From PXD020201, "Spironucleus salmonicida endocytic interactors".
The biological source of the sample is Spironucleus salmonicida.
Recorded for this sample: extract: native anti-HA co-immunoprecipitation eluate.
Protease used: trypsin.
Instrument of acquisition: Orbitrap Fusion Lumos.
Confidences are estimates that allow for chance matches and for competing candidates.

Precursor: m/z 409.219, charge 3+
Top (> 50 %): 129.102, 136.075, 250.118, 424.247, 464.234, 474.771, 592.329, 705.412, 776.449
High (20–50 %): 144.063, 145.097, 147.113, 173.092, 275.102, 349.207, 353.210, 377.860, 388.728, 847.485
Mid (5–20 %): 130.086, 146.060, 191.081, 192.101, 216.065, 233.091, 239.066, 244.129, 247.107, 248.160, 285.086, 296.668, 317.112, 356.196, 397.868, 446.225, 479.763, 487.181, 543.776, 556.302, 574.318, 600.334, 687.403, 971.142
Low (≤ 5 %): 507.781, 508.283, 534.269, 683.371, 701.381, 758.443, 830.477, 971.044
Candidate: NYTAALKDTTK
Chance of being right: 99%
Runners-up: none close
Modified residues: none; Elemental formula: C53H88N14O19; Calculated mass: 1224.6350 Da; Share of listed intensity explained: 74%; Backbone bonds with an ion: 10 of 10; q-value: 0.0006; Species: Spironucleus salmonicida; Stretches of unproven order: none
Peak identities:
- y1-H2O, 129.102
- y1-NH3, 130.086
- immonium Y, 136.075
- internal-TA-CO, 145.097
- y1, 147.113
- internal-TA, 173.092
- internal-KD, 244.129
- y2, 248.160
- a2, 250.118
- y5(2+), 296.668
- y3, 349.207
- y6(2+), 353.210
- y7(2+), 388.728
- y8(2+), 424.247
- y4-H2O, 446.225
- y4, 464.234
- y9(2+), 474.771
- y10(2+), 556.302
- y5-H2O, 574.318
- y5, 592.329
- y6-H2O, 687.403
- y6, 705.412
- y7-H2O, 758.443
- y7, 776.449
- y8, 847.485